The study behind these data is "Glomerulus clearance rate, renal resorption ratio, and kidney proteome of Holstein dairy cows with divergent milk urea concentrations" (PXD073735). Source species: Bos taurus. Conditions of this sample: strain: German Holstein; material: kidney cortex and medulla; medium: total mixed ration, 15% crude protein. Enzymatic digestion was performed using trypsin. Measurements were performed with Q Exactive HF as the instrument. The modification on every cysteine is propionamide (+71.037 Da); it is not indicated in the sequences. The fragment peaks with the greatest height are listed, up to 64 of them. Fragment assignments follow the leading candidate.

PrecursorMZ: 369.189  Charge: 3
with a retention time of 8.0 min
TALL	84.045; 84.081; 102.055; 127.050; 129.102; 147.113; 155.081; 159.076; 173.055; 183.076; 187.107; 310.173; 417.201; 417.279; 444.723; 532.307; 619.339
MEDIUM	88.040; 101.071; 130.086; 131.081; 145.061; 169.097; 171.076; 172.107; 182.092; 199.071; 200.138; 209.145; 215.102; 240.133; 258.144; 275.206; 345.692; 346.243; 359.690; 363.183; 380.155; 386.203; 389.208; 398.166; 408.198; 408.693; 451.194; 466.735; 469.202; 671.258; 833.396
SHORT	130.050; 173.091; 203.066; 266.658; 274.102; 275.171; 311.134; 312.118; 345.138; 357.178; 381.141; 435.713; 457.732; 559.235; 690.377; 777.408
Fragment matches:
immonium E-H2O: 84.045
immonium K-NH3: 84.081
immonium D: 88.040
a1: 101.071
immonium E: 102.055
y1-H2O: 129.102
y1-NH3: 130.086
y1: 147.113
a2: 172.107
b2-H2O: 182.092
b2-NH3: 183.076
y4^2: 209.145
y5-NH3^2: 258.144
y5^2: 266.658
internal-ASD: 274.102
y2: 275.206
y6^2: 310.173
b3-H2O: 311.134
b3-NH3: 312.118
internal-ASDA: 345.138
y7^2: 345.692
y3: 346.243
parent-H2O^3: 363.183
internal-DAAK: 386.203
y8^2: 389.208
b4-H2O: 398.166
y4: 417.279
y9-H2O^2: 444.723
b5-H2O: 469.202
y5: 532.307
y6: 619.339
b7-H2O: 671.258
y7: 690.377
y8: 777.408
Sequence: QAESASDAAKK (very high)
Modifications: none
Chemical formula: C44H76N14O19
Matched intensity: 57%
Cleavages seen: 8 of 10